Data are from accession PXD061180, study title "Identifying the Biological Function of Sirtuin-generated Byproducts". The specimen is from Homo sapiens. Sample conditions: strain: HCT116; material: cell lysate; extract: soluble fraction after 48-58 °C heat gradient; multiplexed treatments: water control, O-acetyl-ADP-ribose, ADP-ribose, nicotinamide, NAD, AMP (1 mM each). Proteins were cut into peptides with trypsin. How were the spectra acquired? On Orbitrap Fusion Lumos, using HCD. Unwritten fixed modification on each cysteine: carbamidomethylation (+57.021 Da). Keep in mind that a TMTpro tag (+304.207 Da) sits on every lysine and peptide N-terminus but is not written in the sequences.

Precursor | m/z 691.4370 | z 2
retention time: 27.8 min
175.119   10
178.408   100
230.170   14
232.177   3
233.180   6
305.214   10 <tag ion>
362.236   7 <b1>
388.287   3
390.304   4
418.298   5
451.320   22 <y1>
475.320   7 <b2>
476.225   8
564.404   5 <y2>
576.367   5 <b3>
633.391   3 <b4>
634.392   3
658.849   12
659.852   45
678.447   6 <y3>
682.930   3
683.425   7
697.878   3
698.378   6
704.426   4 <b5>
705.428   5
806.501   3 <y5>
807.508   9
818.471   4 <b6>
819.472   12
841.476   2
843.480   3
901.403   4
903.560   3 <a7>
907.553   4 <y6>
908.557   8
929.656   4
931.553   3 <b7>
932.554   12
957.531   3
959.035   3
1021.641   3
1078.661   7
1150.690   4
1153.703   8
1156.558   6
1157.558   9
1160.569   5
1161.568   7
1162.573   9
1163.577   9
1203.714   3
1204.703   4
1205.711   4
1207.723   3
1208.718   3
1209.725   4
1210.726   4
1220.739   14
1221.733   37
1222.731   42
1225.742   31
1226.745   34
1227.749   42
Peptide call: GLTGANIK (prob. 0.45); else GLTGANLK (prob. 0.45); else something unlisted (prob. 0.10)
Leucine and isoleucine cannot be told apart here.